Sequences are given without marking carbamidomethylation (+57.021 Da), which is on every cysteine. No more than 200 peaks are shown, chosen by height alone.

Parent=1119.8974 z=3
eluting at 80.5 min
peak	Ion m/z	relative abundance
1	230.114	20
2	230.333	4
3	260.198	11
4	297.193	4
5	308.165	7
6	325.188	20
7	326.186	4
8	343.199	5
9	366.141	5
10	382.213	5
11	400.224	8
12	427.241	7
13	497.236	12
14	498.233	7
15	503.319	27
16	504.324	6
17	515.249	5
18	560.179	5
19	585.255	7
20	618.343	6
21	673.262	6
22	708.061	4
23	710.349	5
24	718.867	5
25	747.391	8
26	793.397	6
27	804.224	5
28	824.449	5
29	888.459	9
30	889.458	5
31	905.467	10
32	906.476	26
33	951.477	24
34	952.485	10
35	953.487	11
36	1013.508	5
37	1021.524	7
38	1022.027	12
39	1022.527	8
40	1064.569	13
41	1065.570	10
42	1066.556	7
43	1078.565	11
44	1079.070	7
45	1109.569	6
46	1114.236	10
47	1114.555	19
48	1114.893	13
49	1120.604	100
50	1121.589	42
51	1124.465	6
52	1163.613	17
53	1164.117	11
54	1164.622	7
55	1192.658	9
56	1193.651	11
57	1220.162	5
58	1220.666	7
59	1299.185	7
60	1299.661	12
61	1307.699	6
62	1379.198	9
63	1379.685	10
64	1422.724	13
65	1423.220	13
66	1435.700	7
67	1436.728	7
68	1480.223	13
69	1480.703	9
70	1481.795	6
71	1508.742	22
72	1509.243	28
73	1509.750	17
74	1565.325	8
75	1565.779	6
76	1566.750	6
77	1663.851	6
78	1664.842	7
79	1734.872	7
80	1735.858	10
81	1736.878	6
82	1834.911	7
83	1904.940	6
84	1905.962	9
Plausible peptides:
1. QTIGNSCGTIGLIHAVANNQ(deam)DKLGFEDGSVLK	medium, 80%
2. QTIGNSCGTIGLIHAVAN(deam)NQDKLGFEDGSVLK	very low, 10%
3. QTIGNSCGTIGLIHAVANN(deam)QDKLGFEDGSVLK	very low, 10%
Localization is not certain.
Protein match: Ubiquitin carboxyl-terminal hydrolase isozyme L1 (UCHL1, P09936)
Location: 84-115
Observed mass: 3356.670 Da
Peak labels under the best match: 503.319 [y5], 951.477 [y9], 230.114 [b2], 325.188 [b3-H2O], 1163.613 [y22^2+], 1064.569 [y10], 1423.220 [y27^2+ iso1], 1422.724 [y27^2+], 497.236 [b5-NH3], 1022.027 [y19^2+], 1078.565 [y20^2+], 953.487 [y18^2+], 1164.117 [y22^2+ iso1], 260.198 [y2], 1735.858 [y16], 1065.570 [y10 iso1], 952.485 [y9 iso1], 1114.236 [precursor-NH3^3+], 1192.658 [y11], 1379.198 [y26^2+], 1905.962 [y18], 747.391 [y7], 1022.527 [y19^2+ iso1], 400.224 [b4], 1834.911 [y17], 1664.842 [y15], 1299.185 [y25^2+], 1436.728 [y13], 1164.622 [y22^2+ iso2], 1079.070 [y20^2+ iso1], 1435.700 [b14-NH3], 1220.666 [y23^2+ iso1], 504.324 [y5 iso1], 1307.699 [y12], 618.343 [y6], 1904.940 [b19-NH3], 382.213 [b4-H2O], 1220.162 [y23^2+], 1013.508 [y19-NH3^2+], 718.867 [y13^2+], 343.199 [b3], 710.349 [y13-NH3^2+]

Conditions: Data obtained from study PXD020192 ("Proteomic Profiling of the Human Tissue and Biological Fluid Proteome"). Sample source (organism): Homo sapiens. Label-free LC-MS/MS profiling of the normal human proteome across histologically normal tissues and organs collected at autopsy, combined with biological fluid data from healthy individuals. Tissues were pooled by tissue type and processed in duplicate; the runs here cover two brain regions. Recorded for this sample: material: medulla oblongata; clinical group: normal. Protease for the digest: trypsin. The fragmentation method was HCD, and the measurements were made on Q Exactive HF.